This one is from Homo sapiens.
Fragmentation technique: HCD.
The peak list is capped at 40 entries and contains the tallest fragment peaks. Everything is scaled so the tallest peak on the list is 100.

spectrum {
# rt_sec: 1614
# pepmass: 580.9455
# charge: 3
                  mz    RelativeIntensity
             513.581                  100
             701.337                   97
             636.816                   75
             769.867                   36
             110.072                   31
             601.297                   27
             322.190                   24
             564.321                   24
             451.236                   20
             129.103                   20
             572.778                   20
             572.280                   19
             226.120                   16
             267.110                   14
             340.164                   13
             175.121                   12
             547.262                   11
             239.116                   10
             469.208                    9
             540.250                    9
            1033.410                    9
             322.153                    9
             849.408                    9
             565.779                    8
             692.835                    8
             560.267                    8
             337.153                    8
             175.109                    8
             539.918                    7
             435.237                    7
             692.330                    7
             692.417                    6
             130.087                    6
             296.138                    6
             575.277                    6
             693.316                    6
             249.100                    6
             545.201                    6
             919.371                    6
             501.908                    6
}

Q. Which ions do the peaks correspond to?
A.
m/z 175.121: y(1)+ +R
m/z 435.237: y(3)+ +PY
m/z 565.779: y(9)++
m/z 601.297: y(10)++ +A
m/z 636.816: y(11)++ +A
m/z 701.337: y(12)++ +E
m/z 769.867: y(13)++ +H
m/z 513.581: y(13)+++
m/z 547.262: y(14)+++ +T
m/z 340.164: b(3)+ +TTH
m/z 469.208: b(4)+ +E
m/z 540.250: b(5)+ +A
m/z 849.408: y(7)-NH3+
m/z 692.330: y(12)-H2O++
m/z 322.153: b(3)-H2O+
m/z 693.316: b(13)-H2O++
m/z 175.109: a(2)+
m/z 575.277: precursor-NH3+++
m/z 239.116: TH internal
m/z 249.100: HE-H2O internal
m/z 267.110: HE internal
m/z 110.072: imm. H
m/z 692.835: y(12)-H2O++ M+1

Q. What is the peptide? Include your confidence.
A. TTHEAATYGSMRPYR
Estimated confidence: 99%